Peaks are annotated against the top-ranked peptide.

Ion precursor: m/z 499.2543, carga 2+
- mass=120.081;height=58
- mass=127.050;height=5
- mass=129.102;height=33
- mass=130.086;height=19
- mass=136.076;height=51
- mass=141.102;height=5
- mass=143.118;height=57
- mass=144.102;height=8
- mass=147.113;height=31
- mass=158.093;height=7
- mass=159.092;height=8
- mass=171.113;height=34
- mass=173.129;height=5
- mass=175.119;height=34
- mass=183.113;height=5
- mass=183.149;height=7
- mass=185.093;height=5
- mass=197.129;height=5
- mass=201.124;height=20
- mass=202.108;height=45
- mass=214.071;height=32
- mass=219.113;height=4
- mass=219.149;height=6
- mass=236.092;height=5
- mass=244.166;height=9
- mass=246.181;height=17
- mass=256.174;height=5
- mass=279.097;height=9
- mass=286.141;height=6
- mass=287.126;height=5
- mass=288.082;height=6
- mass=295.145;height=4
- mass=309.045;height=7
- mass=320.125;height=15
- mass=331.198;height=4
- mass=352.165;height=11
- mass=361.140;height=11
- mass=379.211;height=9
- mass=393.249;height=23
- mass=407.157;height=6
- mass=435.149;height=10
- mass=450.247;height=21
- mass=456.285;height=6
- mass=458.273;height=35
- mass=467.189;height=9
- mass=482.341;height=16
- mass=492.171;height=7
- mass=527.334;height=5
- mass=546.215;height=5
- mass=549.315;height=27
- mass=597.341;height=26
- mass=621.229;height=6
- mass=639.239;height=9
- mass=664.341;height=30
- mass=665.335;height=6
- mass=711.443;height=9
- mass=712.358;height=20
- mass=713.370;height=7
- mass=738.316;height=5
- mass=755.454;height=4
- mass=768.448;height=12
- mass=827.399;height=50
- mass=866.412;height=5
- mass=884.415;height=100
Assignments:
  147.113 y1+
  246.181 y2+
  393.249 y3+
  597.341 y5+
  827.399 y7+
  884.415 y8+
  171.113 b2+
  286.141 b3+
  129.102 y1-H2O+
  130.086 y1-NH3+
  866.412 y8-H2O+
  143.118 a2+
  288.082 int GDD
  295.145 int FF
  320.125 int DGF
  352.165 int GFF
  435.149 int DDGF
  467.189 int DGFF
  120.081 imm. F
Candidate: LGDDGFFVK - near certain
Monoisotopic mass: 996.4916 Da; Error: +2.4 ppm; Explained intensity: 48%; Backbone bonds with an ion: 7 of 8; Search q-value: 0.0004; Measured neutral mass: 996.494 Da; Residues whose order the peaks leave open: G5-F6

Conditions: The proteins had been digested by trypsin. Note that the data were acquired on Q Exactive HF with HCD fragmentation.